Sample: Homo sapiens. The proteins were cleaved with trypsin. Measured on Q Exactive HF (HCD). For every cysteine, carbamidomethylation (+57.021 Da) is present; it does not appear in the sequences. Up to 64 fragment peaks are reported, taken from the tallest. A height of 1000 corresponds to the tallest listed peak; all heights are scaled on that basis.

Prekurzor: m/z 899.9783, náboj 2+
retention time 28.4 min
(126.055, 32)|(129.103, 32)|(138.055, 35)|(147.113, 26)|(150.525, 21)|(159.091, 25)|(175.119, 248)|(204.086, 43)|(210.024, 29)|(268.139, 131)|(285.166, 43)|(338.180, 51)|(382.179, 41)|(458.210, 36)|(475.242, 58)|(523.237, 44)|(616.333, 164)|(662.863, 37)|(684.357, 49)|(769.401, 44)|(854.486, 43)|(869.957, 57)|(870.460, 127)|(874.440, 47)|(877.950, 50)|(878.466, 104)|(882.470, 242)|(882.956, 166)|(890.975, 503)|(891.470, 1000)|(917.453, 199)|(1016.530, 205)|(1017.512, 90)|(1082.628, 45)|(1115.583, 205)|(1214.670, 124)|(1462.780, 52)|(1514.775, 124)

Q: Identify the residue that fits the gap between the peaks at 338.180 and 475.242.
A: Difference 137.062, in line with histidine (H) (residue mass 137.059).

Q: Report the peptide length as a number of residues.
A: Length: 15 residues.

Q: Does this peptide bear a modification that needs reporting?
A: No reportable modification.

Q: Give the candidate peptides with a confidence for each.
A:
- QRNWVVVGGLNTHYR (confident)

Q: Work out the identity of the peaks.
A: 159.091: imm(W), 175.119: y1, 268.139: b2-NH3, 285.166: b2, 338.180: y2, 382.179: b3-NH3, 458.210: y3-NH3, 475.242: y3, 662.863: b12^2, 684.357: b5, 890.975: p-H2O^2, 891.470: p-NH3^2, 917.453: y8, 1016.530: y9, 1115.583: y10, 1214.670: y11, 1514.775: y13

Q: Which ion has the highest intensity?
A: At m/z 891.470 the ion is p-NH3^2, which denotes the whole peptide after loss of ammonia.